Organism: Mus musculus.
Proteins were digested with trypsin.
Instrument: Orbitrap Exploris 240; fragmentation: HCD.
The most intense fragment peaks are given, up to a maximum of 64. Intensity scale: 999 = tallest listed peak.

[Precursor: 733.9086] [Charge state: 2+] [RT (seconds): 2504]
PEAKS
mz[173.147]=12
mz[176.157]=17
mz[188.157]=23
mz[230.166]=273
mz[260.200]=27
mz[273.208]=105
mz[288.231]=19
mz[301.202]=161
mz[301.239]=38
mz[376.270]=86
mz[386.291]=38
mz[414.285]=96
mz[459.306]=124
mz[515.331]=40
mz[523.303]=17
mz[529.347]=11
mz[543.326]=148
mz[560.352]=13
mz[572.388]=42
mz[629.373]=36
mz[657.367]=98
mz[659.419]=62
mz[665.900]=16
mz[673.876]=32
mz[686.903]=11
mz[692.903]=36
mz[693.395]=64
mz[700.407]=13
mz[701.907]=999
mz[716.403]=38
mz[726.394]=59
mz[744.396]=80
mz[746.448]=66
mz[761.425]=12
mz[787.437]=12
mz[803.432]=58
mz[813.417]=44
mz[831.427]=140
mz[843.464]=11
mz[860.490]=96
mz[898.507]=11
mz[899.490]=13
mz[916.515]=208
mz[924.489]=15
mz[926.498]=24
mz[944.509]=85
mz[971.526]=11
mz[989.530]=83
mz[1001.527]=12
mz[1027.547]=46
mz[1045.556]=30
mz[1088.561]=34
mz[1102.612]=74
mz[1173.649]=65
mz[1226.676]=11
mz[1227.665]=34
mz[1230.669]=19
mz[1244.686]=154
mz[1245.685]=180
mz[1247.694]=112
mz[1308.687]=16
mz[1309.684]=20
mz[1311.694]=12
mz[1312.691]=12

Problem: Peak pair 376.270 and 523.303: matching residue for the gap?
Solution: Gap: 147.033 | Match: methionine (M) with oxidation | Residue mass: 147.035

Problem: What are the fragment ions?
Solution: 376.270: y1 +K(+229.16); 523.303: y2 +M(+15.99); 924.489: y6; 301.202: b1 +(+229.16)-A; 414.285: b2 +L; 543.326: b3 +E; 657.367: b4 +N; 744.396: b5 +S; 831.427: b6 +S; 944.509: b7 +I; 459.306: y2-64; 572.388: y3-64; 659.419: y4-64; 746.448: y5-64; 860.490: y6-64; 989.530: y7-64; 1102.612: y8-64; 726.394: b5-18; 813.417: b6-18; 926.498: b7-18; 1027.547: b8-64; 273.208: a1; 386.291: a2; 515.331: a3; 629.373: a4; 716.403: a5; 803.432: a6; 916.515: a7; 701.907: prec-64^2+; 230.166: whole tag

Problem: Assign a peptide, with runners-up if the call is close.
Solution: (+229.16)-ALENSSIM(+15.99)K(+229.16)
Chance of being right: 0.99

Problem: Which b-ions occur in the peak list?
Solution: b1, b2, b3, b4, b5, b6 and b7.